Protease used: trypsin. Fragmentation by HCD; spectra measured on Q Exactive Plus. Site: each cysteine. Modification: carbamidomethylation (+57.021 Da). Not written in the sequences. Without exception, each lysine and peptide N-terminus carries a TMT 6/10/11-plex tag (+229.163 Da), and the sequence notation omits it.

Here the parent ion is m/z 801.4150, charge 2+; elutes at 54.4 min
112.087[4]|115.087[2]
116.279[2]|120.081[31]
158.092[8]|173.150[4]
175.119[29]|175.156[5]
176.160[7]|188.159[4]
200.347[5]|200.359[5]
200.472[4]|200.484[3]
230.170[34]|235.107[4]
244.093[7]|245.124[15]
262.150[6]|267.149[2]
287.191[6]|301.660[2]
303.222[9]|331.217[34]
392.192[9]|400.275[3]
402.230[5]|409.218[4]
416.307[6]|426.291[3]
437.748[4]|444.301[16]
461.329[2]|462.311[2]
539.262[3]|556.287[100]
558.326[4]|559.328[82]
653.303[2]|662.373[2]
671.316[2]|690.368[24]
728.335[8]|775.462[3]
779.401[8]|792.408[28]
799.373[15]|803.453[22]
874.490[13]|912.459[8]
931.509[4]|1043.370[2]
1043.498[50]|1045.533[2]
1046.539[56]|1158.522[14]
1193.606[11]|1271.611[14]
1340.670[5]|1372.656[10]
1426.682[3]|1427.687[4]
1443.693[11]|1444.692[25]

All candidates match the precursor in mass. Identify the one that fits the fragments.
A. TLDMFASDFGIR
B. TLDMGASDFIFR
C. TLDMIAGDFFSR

C - TLDMIAGDFFSR.

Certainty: 0.99
Ions assigned: {"imm R-NH3": 112.087, "imm F": 120.081, "y1-NH3": 158.092, "y1": 175.119, "cleaved tag": 230.170, "internal FS": 235.107, "internal AGD": 244.093, "y2-NH3": 245.124, "y2": 262.150, "a1": 303.222, "b1": 331.217, "y3-NH3": 392.192, "y3": 409.218, "a2": 416.307, "b2-H2O": 426.291, "b2": 444.301, "y4-NH3": 539.262, "y4": 556.287, "b3": 559.328, "y5-H2O": 653.303, "a4": 662.373, "y5": 671.316, "b4": 690.368, "y6": 728.335, "a5": 775.462, "prec-H2O++": 792.408, "y7": 799.373, "b5": 803.453, "b6": 874.490, "y8": 912.459, "b7": 931.509, "y9": 1043.498, "b8": 1046.539, "y10": 1158.522, "b9": 1193.606, "y11": 1271.611, "b10": 1340.670}